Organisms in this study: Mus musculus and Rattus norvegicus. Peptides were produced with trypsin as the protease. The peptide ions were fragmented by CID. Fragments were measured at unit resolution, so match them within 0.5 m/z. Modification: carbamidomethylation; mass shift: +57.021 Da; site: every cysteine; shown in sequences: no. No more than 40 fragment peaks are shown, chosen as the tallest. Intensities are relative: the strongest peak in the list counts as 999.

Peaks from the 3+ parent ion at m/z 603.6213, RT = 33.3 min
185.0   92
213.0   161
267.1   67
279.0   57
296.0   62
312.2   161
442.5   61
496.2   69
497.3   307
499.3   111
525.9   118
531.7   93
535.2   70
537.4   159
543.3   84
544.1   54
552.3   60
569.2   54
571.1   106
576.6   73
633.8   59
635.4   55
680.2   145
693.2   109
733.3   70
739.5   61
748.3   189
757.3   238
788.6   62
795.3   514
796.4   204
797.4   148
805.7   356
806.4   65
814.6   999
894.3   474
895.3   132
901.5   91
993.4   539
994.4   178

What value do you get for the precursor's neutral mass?
Multiplying (m/z − 1.00728) by 3 gives a neutral mass of 1807.842 Da.

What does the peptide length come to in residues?
A total of 16 residues.

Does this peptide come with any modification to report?
No, nothing to report.

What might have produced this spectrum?
* NTQNFKPAPATNTQNY - confident, 99%

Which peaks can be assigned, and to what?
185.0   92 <unassigned>
213.0   161 <unassigned>
267.1   67 <unassigned>
279.0   57 <y2-NH3+>
296.0   62 <y2+>
312.2   161 <unassigned>
442.5   61 <unassigned>
496.2   69 <unassigned>
497.3   307 <unassigned>
499.3   111 <unassigned>
525.9   118 <unassigned>
531.7   93 <unassigned>
535.2   70 <b10++>
537.4   159 <unassigned>
543.3   84 <unassigned>
544.1   54 <unassigned>
552.3   60 <unassigned>
569.2   54 <unassigned>
571.1   106 <unassigned>
576.6   73 <unassigned>
633.8   59 <b12-H2O++>
635.4   55 <unassigned>
680.2   145 <unassigned>
693.2   109 <b13++>
733.3   70 <unassigned>
739.5   61 <unassigned>
748.3   189 <b14-H2O++>
757.3   238 <b14++>
788.6   62 <y14-H2O++>
795.3   514 <unassigned>
796.4   204 <unassigned>
797.4   148 <unassigned>
805.7   356 <b15-H2O++>
806.4   65 <unassigned>
814.6   999 <b15++>
894.3   474 <unassigned>
895.3   132 <unassigned>
901.5   91 <b8+>
993.4   539 <unassigned>
994.4   178 <unassigned>

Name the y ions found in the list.
y2.

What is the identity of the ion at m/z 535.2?
Ion: b10++. m/z: 535.2. Corresponds to the first 10 residues (NTQNFKPAPA), charge 2+.